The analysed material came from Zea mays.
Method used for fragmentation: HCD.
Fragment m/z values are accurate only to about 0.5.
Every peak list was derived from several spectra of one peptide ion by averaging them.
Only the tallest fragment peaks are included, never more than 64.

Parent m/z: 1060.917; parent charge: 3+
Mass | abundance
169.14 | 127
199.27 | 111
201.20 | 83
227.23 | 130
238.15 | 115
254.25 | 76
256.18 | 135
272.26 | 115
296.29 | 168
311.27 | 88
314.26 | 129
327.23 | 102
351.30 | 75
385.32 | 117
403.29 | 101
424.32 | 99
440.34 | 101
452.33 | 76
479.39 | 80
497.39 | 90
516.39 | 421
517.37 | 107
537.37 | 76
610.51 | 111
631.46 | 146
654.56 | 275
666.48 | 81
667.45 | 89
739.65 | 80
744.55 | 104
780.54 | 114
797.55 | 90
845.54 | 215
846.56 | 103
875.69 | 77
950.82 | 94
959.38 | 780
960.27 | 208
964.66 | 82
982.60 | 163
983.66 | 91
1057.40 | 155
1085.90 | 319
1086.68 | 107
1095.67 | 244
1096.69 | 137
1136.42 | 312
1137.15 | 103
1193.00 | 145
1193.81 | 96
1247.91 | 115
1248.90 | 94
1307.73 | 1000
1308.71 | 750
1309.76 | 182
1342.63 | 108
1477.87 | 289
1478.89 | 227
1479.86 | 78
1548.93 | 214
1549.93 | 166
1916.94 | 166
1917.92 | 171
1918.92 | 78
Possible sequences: {"LLSLAGNQLTGPVPASLAGLPDLHTLDLGGNR": "confident"}
PTMs: none; Stretches of unproven order: L4-A5, G6-Q8, P12-V13, P14-L17, G19-L20, P21-D22, G29-R32
What each peak is: 199.27 (a2), 227.23 (b2), 272.26 (y2-NH3), 296.29 (b3-H2O), 314.26 (b3), 385.32 (y4-H2O), 403.29 (y4), 516.39 (y5), 517.37 (y5 M+1), 537.37 (b6-H2O), 631.46 (y6), 654.56 (y12++), 739.65 (y14++), 744.55 (y7), 780.54 (b8-NH3), 797.55 (b8), 845.54 (y8), 846.56 (y8 M+1), 959.38 (y19++), 964.66 (y9-H2O), 982.60 (y9), 983.66 (y9 M+1), 1057.40 (y21++), 1085.90 (y22++), 1095.67 (y10), 1096.69 (y10 M+1), 1136.42 (y23++), 1193.00 (y24++), 1247.91 (y25-H2O++ or b13-NH3), 1307.73 (y12), 1308.71 (y12 M+1), 1342.63 (y27++), 1477.87 (y14), 1478.89 (y14 M+1), 1548.93 (y15), 1549.93 (y15 M+1)